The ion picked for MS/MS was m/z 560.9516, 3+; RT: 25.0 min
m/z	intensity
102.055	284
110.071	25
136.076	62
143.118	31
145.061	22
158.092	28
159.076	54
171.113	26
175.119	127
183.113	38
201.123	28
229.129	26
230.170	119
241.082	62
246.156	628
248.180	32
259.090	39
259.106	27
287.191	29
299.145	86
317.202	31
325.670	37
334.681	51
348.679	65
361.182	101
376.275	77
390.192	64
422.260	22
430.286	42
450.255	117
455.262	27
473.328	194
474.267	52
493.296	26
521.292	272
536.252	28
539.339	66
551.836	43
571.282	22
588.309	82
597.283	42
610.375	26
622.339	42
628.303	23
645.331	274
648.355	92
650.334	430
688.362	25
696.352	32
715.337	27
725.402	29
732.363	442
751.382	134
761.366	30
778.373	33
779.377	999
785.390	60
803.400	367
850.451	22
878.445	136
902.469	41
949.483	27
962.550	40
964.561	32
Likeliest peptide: (tmt)-GYAEEVASGNLDAR
Match probability: 99%
Theoretical neutral mass: 1679.8318 Da; Error: +0.7 ppm; Backbone bonds with an ion: 13 of 13
Assigned peaks: 102.055 [imm E], 136.076 [imm Y], 143.118 [internal VA-CO], 145.061 [internal SG], 158.092 [y1-NH3], 159.076 [internal AS], 171.113 [internal VA], 175.119 [y1], 229.129 [y2-NH3], 230.170 [tag ion], 241.082 [internal EE-H2O], 246.156 [y2], 259.090 [internal EE], 287.191 [b1], 361.182 [y3], 422.260 [a2], 450.255 [b2], 474.267 [y4], 493.296 [a3], 521.292 [b3], 571.282 [y5-NH3], 588.309 [y5], 622.339 [a4], 628.303 [y6-NH3], 645.331 [y6], 650.334 [b4], 715.337 [y7-NH3], 732.363 [y7], 751.382 [a5], 761.366 [b5-H2O], 779.377 [b5], 785.390 [y8-H2O], 803.400 [y8], 850.451 [a6], 878.445 [b6], 902.469 [y9], 949.483 [b7]
Likely co-fragmented peptide: (tmt)-DHDVLM(ox)DAYK(tmt) (3+, m/z 560.96): 376.275 [y1], 539.339 [y2], 597.283 [b3], 610.375 [y3], 696.352 [b4], 725.402 [y4]

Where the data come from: Taxonomy: Oceanidesulfovibrio marinus. Sample details: run type: fraction series; strain: CS1; material: cells. Proteolytic enzyme: trypsin. The instrument was Q Exactive Plus, and the fragmentation method was HCD.